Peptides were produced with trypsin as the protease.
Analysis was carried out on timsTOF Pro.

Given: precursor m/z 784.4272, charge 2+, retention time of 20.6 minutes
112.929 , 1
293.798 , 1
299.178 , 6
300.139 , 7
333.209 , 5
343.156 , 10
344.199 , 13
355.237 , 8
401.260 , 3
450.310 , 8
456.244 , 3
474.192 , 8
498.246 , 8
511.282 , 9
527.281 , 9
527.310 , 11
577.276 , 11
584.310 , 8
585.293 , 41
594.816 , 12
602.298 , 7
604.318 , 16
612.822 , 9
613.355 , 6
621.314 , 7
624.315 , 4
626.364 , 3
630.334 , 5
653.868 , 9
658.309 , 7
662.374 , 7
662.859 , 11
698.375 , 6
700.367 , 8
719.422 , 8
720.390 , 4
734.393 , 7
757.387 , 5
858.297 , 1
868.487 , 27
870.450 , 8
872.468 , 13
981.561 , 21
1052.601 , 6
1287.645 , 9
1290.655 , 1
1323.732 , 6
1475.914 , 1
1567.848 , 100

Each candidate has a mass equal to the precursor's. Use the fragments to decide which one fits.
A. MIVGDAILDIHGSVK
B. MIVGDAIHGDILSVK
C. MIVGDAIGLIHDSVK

It's C: MIVGDAIGLIHDSVK.

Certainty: 99%
Ions assigned: 333.209 y3, 343.156 int(VGDA), 344.199 b3, 498.246 b5-H2O, 584.310 y11^2+, 585.293 y5, 604.318 y12-NH3^2+, 612.822 y12^2+, 662.374 y13^2+, 698.375 y6, 700.367 b7, 757.387 b8, 868.487 y8, 981.561 y9, 1052.601 y10, 1323.732 y13, 1567.848 p